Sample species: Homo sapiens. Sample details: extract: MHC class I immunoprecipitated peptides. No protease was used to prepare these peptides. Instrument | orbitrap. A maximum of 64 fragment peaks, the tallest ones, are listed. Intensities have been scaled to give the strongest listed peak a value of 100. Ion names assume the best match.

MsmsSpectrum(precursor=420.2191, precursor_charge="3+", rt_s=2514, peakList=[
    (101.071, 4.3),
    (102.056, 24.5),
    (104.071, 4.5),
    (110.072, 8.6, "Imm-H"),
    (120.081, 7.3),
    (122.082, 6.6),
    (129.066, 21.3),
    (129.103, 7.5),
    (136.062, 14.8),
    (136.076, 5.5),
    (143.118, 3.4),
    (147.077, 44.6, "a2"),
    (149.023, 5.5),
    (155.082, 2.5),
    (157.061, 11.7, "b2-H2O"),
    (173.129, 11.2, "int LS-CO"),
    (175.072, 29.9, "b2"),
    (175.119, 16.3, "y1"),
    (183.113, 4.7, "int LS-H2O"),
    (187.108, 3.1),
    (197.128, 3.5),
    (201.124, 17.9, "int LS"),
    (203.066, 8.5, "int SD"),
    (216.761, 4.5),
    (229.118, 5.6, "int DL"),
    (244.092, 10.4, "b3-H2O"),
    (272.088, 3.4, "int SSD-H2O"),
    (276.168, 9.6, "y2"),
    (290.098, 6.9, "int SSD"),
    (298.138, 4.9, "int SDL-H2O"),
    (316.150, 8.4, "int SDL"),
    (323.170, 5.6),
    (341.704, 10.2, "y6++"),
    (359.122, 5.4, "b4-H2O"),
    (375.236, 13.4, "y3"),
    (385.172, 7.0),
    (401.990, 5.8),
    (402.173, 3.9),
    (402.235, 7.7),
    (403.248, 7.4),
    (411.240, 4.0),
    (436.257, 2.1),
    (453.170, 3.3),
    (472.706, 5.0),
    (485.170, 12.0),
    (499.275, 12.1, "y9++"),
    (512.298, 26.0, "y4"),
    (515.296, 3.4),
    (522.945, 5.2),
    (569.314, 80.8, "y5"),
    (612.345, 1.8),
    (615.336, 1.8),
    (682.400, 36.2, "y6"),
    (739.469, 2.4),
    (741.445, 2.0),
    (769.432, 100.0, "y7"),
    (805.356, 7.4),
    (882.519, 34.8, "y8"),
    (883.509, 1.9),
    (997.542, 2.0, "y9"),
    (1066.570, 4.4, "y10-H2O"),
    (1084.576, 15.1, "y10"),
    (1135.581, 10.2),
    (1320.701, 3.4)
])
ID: SSSDLSLGHVTR
Confidence in the match: confident
Other contenders: -
Mods: none
Calculated monoisotopic mass: 1257.6313 Da
Mass error: +3.3 ppm
Matched intensity: 71%
Backbone bonds with an ion: 10 of 11
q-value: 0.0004
Protein match: Sedoheptulokinase (SHPK, Q9UHJ6)
Taxon: Homo sapiens
Measured neutral mass: 1257.635 Da
Stretches of unproven order: none